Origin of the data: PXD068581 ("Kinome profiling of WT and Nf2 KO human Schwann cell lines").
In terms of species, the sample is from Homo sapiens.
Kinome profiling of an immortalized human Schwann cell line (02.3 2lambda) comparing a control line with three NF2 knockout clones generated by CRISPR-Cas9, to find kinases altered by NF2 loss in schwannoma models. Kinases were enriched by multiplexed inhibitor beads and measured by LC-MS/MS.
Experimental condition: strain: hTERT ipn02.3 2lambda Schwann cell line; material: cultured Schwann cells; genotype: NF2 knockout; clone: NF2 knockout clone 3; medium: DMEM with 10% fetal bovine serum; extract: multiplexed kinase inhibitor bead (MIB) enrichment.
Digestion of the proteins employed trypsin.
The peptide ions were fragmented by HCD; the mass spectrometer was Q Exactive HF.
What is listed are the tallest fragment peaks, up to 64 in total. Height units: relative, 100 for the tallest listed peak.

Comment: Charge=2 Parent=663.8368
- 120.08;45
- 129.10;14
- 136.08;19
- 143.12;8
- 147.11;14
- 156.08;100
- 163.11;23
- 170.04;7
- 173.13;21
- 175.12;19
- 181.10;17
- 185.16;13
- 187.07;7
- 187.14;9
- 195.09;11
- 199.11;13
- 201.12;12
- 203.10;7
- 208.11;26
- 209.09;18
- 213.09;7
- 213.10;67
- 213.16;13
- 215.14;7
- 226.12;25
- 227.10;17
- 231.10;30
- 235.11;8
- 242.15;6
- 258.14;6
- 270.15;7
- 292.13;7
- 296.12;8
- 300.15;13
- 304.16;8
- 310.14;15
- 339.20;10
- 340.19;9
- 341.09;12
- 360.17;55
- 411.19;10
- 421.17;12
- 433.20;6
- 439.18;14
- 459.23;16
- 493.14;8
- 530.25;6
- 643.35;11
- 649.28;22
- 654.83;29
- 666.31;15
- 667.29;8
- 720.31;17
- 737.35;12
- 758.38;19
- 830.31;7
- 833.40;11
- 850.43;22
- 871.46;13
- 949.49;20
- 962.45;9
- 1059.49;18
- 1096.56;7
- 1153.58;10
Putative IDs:
#1 QPTELDALVFGH | 99%
Modifications: none | Molecular formula: C60H91N15O19 | Error: -1.9 ppm | Intensity explained: 64% | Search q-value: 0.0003 | Source protein: Metaxin-2 (MTX2, O75431) | Organism: Homo sapiens | Order not fixed by the main ion series: Q1-P2, T3-E4, A7-L8
Annotation:
156.08,y_1
213.10,y_2
360.17,y_3
459.23,y_4
643.35,y_6
758.38,y_7
871.46,y_8
226.12,b_2
195.09,y_2-H2O
208.11,b_2-H2O
209.09,b_2-NH3
310.14,b_3-NH3
439.18,b_4-NH3
666.31,b_6-H2O
667.29,b_6-NH3
737.35,b_7-H2O
850.43,b_8-H2O
949.49,b_9-H2O
1096.56,b_10-H2O
1153.58,b_11-H2O
654.83,precursor-H2O++
181.10,internal PT-H2O
185.16,internal LV-CO
187.07,internal DA
199.11,internal PT
203.10,internal TE-CO
213.09,internal TE-H2O
213.16,internal LV
231.10,internal TE
300.15,internal LDA
120.08,F immonium